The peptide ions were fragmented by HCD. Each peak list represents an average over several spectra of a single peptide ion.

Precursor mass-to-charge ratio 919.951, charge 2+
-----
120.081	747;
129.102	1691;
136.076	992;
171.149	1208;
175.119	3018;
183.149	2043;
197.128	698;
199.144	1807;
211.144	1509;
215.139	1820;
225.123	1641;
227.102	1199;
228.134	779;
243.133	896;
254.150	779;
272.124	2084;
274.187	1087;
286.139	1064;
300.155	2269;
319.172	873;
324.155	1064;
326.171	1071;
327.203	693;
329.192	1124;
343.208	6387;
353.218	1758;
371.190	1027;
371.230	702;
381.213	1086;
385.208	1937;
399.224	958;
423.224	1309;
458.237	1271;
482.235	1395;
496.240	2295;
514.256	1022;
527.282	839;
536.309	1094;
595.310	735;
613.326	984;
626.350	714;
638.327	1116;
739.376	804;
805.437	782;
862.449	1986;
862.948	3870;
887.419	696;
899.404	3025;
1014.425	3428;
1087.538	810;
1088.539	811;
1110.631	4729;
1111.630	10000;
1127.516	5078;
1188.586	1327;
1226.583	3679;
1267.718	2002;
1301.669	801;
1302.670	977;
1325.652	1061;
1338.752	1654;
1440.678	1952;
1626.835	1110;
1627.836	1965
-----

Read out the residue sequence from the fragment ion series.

The precursor is at m/z 919.951, its charge is 2+, and its neutral mass is 1837.887 Da.

y series from the C-terminal end, starting value H2O + H+ (19.018):
y1 175.119: +156.101 = R
y3 319.172: +144.053 = a gap, perhaps G + S
y4 482.235: +163.063 = Y
y ion 638.327: +156.092 = a gap, perhaps R, or G + V
y ion 739.376: +101.049 = T
y ion 899.404: +160.028 = a gap, perhaps C + G
y ion 1014.425: +115.021 = D
y ion 1127.516: +113.091 = L/I
y ion 1226.583: +99.067 = V
y ion 1325.652: +99.069 = V
y ion 1440.678: +115.026 = D
The whole peptide (MH+) lies 398.22 above the last y ion, matching an unassigned stretch

b series (read from the N-terminus; start 1.007, a proton):
b2 243.133: +242.126 = a gap, perhaps E + L/I, or K + N
b3 300.155: +57.022 = G
b4 399.224: +99.069 = V

Reading, N- to C-terminus: (242.126 Da)GVDVVLD(160.028 Da)T(156.092 Da)Y(144.053 Da)R (unresolved stretches are given as masses). Any L could be I.

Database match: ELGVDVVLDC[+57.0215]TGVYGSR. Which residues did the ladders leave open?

242.126: EL, 242.127 by calculation
160.028: C[+57.0215], 160.031 by calculation
156.092: GV, 156.090 by calculation
144.053: GS, 144.053 by calculation
Whole peptide: calculated 1837.888 Da, measured 1837.887.

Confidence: very high
Peak labels:
136.076 Y immonium
175.119 y1
215.139 a2
225.123 b2-H2O
243.133 b2
272.124 int. GVD
300.155 b3
319.172 y3
371.190 int. GVDV
371.230 a4
381.213 b4-H2O
385.208 int. LGVD
399.224 b4
482.235 y4
496.240 b5-H2O
595.310 b6-H2O
638.327 y6
739.376 y7
899.404 y8
1014.425 y9
1127.516 y10
1226.583 y11
1325.652 y12
1440.678 y13